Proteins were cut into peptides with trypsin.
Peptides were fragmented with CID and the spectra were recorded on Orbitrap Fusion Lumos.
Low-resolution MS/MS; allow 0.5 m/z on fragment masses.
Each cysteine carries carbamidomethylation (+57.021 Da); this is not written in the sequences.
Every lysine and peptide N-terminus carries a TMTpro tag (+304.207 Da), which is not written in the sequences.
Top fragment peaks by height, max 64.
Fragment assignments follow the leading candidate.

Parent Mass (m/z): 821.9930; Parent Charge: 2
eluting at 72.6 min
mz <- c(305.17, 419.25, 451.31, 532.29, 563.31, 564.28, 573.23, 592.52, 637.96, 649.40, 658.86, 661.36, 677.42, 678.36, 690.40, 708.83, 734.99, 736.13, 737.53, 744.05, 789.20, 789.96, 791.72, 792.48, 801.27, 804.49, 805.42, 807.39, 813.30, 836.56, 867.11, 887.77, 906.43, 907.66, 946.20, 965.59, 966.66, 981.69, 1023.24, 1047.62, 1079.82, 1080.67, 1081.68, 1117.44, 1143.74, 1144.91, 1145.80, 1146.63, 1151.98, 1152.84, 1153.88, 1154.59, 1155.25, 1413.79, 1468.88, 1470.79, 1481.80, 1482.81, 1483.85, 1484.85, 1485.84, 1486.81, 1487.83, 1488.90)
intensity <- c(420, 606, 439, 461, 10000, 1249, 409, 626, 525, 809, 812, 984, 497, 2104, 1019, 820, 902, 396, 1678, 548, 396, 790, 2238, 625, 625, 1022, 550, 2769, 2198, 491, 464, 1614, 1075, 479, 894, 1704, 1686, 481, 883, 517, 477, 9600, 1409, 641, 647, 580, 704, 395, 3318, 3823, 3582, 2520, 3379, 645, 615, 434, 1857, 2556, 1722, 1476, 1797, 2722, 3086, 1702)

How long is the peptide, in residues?
8 amino acid residues.

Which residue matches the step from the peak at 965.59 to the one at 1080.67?
Spacing 115.08 -> aspartate (D), residue mass 115.03.

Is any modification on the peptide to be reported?
No.

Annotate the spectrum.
{"305.17": "y2-NH3", "563.31": "y4", "564.28": "y4 isotope", "661.36": "y5-NH3 or b6^2+", "678.36": "y5", "734.99": "b7^2+", "737.53": "b1", "807.39": "y6", "813.30": "precursor-H2O^2+", "836.56": "b2", "906.43": "y7", "965.59": "b3", "1080.67": "b4", "1081.68": "b4 isotope", "1468.88": "b7"}

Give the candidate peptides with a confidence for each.
KVEDLQFR (near certain)

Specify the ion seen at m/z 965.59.
Peak m/z 965.59 -> b3: the first 3 residues (KVE), charge 1+.

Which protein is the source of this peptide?
CAP-Gly domain-containing linker protein 1 (Clip1, Q9JK25), residues 436 to 443 (shared; other genes: 2).

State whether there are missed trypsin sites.
After K1; 1 in total.